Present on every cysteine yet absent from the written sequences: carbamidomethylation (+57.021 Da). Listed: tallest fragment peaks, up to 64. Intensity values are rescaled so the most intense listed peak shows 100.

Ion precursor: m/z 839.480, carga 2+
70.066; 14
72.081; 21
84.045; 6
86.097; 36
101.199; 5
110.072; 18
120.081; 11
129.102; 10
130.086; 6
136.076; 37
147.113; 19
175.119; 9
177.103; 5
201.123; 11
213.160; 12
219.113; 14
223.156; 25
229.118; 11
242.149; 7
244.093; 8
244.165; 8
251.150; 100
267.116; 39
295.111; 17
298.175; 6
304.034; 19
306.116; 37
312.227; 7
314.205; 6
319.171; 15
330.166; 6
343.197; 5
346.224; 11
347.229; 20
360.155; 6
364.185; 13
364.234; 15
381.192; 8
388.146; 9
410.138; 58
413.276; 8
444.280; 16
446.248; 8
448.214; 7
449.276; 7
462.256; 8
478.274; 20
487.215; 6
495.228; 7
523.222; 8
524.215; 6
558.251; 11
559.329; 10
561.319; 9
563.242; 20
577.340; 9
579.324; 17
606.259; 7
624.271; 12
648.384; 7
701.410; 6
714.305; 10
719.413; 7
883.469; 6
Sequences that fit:
1. HLLNTPQTLVVDSLK (confidence 0.99)
Mods: none; Chemical formula: C75H128N20O23; Intensity explained: 41%; Organism: Cryptococcus neoformans
Fragment matches: 70.07 -> immonium P; 72.08 -> immonium V; 84.05 -> immonium Q-NH3; 86.10 -> immonium L/I; 110.07 -> immonium H; 129.10 -> y1-H2O; 130.09 -> y1-NH3; 147.11 -> y1; 223.16 -> a2; 251.15 -> b2; 312.23 -> LVV internal; 314.21 -> TLV internal; 343.20 -> QTL internal; 346.22 -> b3-H2O; 347.23 -> y3; 364.23 -> b3; 413.28 -> TLVV internal; 462.26 -> y4; 478.27 -> b4; 561.32 -> y5; 579.32 -> b5
Apparently also in the isolation window: YMDLTYDTIDESGR (2+), giving 175.12 -> y1; 295.11 -> b2; 319.17 -> y3; 410.14 -> b3; 448.21 -> y4; 523.22 -> b4; 563.24 -> y5; 624.27 -> b5

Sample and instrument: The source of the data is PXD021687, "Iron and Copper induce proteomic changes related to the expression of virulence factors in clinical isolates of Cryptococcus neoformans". Sample from Cryptococcus neoformans VNI. Proteolytic enzyme: trypsin. The measurements were made on Q Exactive HF.